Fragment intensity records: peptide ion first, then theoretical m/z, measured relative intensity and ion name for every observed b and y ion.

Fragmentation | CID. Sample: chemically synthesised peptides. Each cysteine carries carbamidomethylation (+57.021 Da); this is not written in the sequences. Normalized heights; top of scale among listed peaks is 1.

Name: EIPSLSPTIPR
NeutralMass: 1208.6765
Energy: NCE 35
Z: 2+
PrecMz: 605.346
mass_to_charge: [243.134,272.172,385.256,484.282,540.303,540.824,583.356,627.335,670.388,783.472,870.504,938.519,967.557]
rel_int: [0.020,0.090,0.030,1.000,0.040,0.010,0.150,0.030,0.160,0.020,0.010,0.040,0.110]
ann: ["b2+","y2+","y3+","y9++","b5+","y10++","y5+","b6+","y6+","y7+","y8+","b9+","y9+"]

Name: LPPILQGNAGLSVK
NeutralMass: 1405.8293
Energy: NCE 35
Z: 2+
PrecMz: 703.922
mass_to_charge: [211.144,308.197,333.213,421.281,503.319,534.365,574.356,598.854,647.380,662.424,688.399,719.445,745.420,833.488,873.479,904.525,961.547,986.563,1074.631,1099.647,1196.700,1260.731]
rel_int: [0.020,0.030,0.030,0.060,0.020,0.080,0.020,0.340,1.000,0.090,0.030,0.010,0.190,0.010,0.150,0.010,0.010,0.150,0.030,0.020,0.410,0.020]
ann: ["b2+","b3+","y3+","b4+","y5+","b5+","y6+","y12++","y13++","b6+","y7+","b7+","y8+","b8+","y9+","b9+","b10+","y10+","b11+","y11+","y12+","b13+"]

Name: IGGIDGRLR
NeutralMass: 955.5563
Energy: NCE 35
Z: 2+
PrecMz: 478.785
mass_to_charge: [171.113,175.119,228.134,251.166,288.203,308.680,341.218,365.222,391.730,393.733,422.243,444.304,456.245,501.326,616.353,669.368,782.452,786.458,843.480]
rel_int: [0.100,0.240,0.200,1.000,0.150,0.080,0.050,0.040,0.010,0.310,0.470,0.030,0.320,0.690,0.120,0.180,0.170,0.010,0.020]
ann: ["b2+","y1+","b3+","y4++","y2+","y5++","b4+","y6++","b8++","y7++","y8++","y3+","b5+","y4+","y5+","b7+","b8+","y7+","y8+"]

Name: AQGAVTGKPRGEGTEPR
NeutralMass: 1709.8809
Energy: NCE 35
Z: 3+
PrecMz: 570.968
mass_to_charge: [175.119,200.103,257.124,272.172,328.162,427.230,483.778,499.754,528.278,559.283,563.802,592.313,642.836,692.371,713.394,720.365,727.889,745.348,756.400]
rel_int: [0.010,0.040,0.030,0.250,0.020,0.010,0.010,0.080,0.010,0.380,0.020,0.120,0.170,0.150,0.010,0.360,0.060,0.020,1.000]
ann: ["y1+","b2+","b3+","y2+","b4+","b5+","b10++","y9++","b6+","y5+","y10++","y11++","y12++","y13++","b8+","b15++","y14++","y7+","y15++"]

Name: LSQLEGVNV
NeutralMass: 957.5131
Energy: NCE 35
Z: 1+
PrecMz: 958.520
mass_to_charge: [329.182,442.266,517.262,571.309,628.330,630.346,727.398,758.404,841.441]
rel_int: [0.030,0.030,0.080,0.160,0.080,0.090,1.000,0.060,0.330]
ann: ["b3+","b4+","y5+","b5+","b6+","y6+","b7+","y7+","b8+"]

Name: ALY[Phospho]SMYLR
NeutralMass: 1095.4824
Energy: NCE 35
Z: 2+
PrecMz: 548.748
mass_to_charge: [175.119,185.128,288.203,428.158,451.266,513.230,515.190,582.307,646.231,669.339,809.294,912.369,922.378]
rel_int: [0.050,0.090,0.100,0.240,0.200,0.290,0.060,0.100,0.040,0.340,0.060,1.000,0.060]
ann: ["y1+","b2+","y2+","b3+","y3+","y7++","b4+","y4+","b5+","y5+","b6+","y6+","b7+"]

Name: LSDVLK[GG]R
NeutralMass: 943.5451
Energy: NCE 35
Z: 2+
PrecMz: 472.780
mass_to_charge: [175.119,201.123,315.208,316.150,372.722,415.219,416.238,417.257,528.303,530.341,629.409,744.436,770.441,831.468]
rel_int: [0.140,0.220,0.020,0.280,0.220,0.640,0.450,0.620,0.130,1.000,0.320,0.830,0.180,0.230]
ann: ["y1+","b2+","y4++","b3+","y5++","b4+","y6++","y2+","b5+","y3+","y4+","y5+","b6+","y6+"]

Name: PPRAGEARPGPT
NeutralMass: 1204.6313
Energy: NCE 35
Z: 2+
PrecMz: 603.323
mass_to_charge: [195.113,217.118,274.140,371.193,418.230,422.251,466.757,479.272,495.267,506.270,527.294,543.794,554.797,598.331,608.315,679.352,727.373,784.395,835.453,855.432,989.528]
rel_int: [0.045,0.303,0.061,0.576,1.000,0.061,0.030,0.151,0.182,0.061,0.045,0.742,0.151,0.470,0.333,0.197,0.030,0.106,0.273,0.136,0.121]
ann: ["b2+","y2+","y3+","y4+","b8++","b4+","b9++","b5+","b10++","y10++","y5+","b11++","y11++","y6+","b6+","b7+","y7+","y8+","b8+","y9+","b10+"]

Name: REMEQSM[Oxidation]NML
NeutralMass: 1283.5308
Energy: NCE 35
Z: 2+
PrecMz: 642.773
mass_to_charge: [263.142,286.151,377.185,417.191,454.684,511.705,524.221,546.234,577.225,611.253,674.293,739.311,761.325,868.354,908.360,1022.403,1153.443]
rel_int: [0.010,0.100,0.020,0.080,0.010,0.060,0.020,0.060,1.000,0.130,0.100,0.030,0.020,0.020,0.060,0.060,0.010]
ann: ["y2+","b2+","y3+","b3+","b7++","b8++","y4+","b4+","b9++","y5+","b5+","y6+","b6+","y7+","b7+","b8+","b9+"]

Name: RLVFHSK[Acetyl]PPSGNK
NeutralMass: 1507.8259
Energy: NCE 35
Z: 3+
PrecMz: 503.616
mass_to_charge: [147.113,258.668,261.156,300.161,318.177,327.198,369.261,370.714,385.214,405.209,428.730,455.767,497.259,516.329,552.819,596.335,599.315,620.328,624.846,653.388,676.870,681.867,740.420,769.420,856.452,910.526]
rel_int: [0.010,0.110,0.020,0.160,0.020,0.130,0.040,0.110,0.040,0.030,0.120,0.560,0.390,0.210,0.010,0.050,1.000,0.040,0.060,0.390,0.020,0.300,0.080,0.080,0.120,0.260]
ann: ["y1+","b4++","y2+","y6++","y3+","b5++","b3+","b6++","y7++","y4+","y8++","b7++","y9++","b4+","b9++","b10++","y6+","y11++","b11++","b5+","y12++","b12++","b6+","y7+","y8+","b7+"]